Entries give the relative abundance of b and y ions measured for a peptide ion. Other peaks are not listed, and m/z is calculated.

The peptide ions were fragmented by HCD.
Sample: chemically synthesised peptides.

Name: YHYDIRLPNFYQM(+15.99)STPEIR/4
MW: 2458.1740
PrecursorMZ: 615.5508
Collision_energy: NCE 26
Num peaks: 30
175.119 2 y1
257.653 15 y4^2
288.203 11 y2
301.130 21 b2
308.177 2 y5^2
417.246 2 y3
425.210 2 y7^2
464.193 3 b3
489.240 2 y8^2
494.910 3 b11^3
514.298 100 y4
529.775 1 b8^2
537.597 4 b12^3
579.220 7 b4
586.608 15 b13^3
586.796 10 b9^2
615.346 49 y5
644.306 2 y10^2
660.330 42 b10^2
702.378 23 y6
741.862 27 b11^2
805.891 34 b12^2
806.395 33 y13^2
848.405 1 b6
849.413 8 y7
879.409 7 b13^2
922.925 2 b14^2
961.489 1 b7
977.472 2 y8
1319.653 1 b10

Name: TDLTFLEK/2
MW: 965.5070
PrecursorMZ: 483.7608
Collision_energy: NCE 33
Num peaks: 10
147.113 41 y1
217.082 88 b2
276.155 53 y2
330.166 15 b3
389.239 57 y3
431.214 3 b4
536.308 60 y4
637.356 100 y5
750.440 95 y6
865.467 44 y7

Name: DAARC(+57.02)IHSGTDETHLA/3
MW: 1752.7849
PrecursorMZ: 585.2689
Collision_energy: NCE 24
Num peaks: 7
412.695 100 b7^2
456.211 33 b8^2
592.759 33 b11^2
657.281 33 b12^2
707.804 100 b13^2
776.334 100 b14^2
930.416 33 y9

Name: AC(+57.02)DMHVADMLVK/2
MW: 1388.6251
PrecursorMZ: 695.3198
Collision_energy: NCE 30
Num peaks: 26
147.113 86 y1
232.075 24 b2
246.181 65 y2
347.102 73 b3
359.265 12 y3
450.671 9 b8^2
456.752 31 y8^2
490.306 52 y4
516.191 9 b9^2
522.272 23 y9^2
572.733 6 b10^2
579.786 26 y10^2
605.333 13 y5
615.201 63 b5
659.801 40 y11^2
676.370 64 y6
714.270 60 b6
775.438 74 y7
785.307 17 b7
900.334 71 b8
912.497 68 y8
1031.374 100 b9
1043.538 17 y9
1144.458 98 b10
1158.565 37 y10
1243.527 26 b11